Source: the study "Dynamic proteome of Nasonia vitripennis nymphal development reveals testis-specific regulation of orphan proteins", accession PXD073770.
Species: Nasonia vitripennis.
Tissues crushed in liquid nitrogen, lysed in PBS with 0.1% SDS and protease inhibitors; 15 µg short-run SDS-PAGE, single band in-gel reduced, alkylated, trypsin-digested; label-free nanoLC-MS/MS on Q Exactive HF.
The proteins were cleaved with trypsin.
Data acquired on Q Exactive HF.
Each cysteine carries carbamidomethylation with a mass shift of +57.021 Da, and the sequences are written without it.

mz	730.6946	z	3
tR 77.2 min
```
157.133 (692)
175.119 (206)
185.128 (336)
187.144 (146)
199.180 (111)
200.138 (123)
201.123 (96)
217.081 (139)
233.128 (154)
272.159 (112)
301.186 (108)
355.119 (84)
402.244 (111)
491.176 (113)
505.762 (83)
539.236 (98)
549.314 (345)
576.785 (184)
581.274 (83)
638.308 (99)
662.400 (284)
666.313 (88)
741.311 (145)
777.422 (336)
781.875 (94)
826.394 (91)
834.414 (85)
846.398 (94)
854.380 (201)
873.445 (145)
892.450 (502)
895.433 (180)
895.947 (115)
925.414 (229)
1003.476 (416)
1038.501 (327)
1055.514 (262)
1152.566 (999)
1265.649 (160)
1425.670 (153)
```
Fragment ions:
* 1152.566 = y9
* 157.133 = a2
* 892.450 = y7
* 1003.476 = y17++
* 549.314 = y4
* 777.422 = y6
* 185.128 = b2
* 1038.501 = b10
* 662.400 = y5
* 1055.514 = y8
* 925.414 = b9
* 175.119 = y1
* 576.785 = y9++
* 895.433 = y15++
* 1265.649 = y10
* 1425.670 = y11
* 217.081 = int. SE
* 491.176 = int. PYDD
* 272.159 = b3
* 402.244 = y3
* 201.123 = int. LS
* 781.875 = y12++
* 355.119 = int. GHC
ID: ALSEVAGHCLPYDDLFQVR
Probability correct: 99%
Calculated mass: 2189.0575 Da
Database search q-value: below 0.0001
Measured neutral mass: 2189.062 Da
Residues the ladder does not order: A1-L2, V5-G7, Q17-V18